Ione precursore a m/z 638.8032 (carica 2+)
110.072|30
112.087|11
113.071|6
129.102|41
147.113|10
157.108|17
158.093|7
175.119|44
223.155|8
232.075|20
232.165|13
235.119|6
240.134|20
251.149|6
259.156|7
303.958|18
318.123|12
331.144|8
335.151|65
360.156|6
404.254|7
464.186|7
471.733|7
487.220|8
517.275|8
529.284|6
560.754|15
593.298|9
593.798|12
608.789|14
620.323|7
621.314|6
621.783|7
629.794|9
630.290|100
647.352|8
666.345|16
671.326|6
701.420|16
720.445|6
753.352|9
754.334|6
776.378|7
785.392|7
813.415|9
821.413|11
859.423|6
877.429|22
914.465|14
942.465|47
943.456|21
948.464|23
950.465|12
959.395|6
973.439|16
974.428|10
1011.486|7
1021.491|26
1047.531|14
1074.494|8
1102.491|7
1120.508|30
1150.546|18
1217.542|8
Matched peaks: 630.290 precursor-NH3++, 335.151 y2, 942.465 b8, 175.119 y1, 110.072 imm(H), 1120.508 y9, 157.108 y1-H2O, 973.439 y8, 666.345 b6, 560.754 y9++, 914.465 a8, 318.123 y2-NH3, 112.087 imm(R-NH3), 629.794 precursor-H2O++, 813.415 b7, 487.220 y8++, 1074.494 a9, 471.733 b8++, 158.093 y1-NH3, 464.186 y3, 1102.491 b9, 529.284 b5
First choice: RFGPAHFEC(cam)R
Confidence: 99%
Formula: C56H81N19O14S
Calculated mass: 1275.5931 Da
Matched intensity: 50%
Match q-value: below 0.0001
Protein: Titin (Ttn, A2ASS6)
Location: 1722-1731
Taxon: Mus musculus
Stretches of unproven order: G3-A5

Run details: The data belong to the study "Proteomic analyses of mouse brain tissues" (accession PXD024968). This sample is of Mus musculus origin. The sample was digested using trypsin. Precursors were fragmented using HCD; instrument: Q Exactive HF.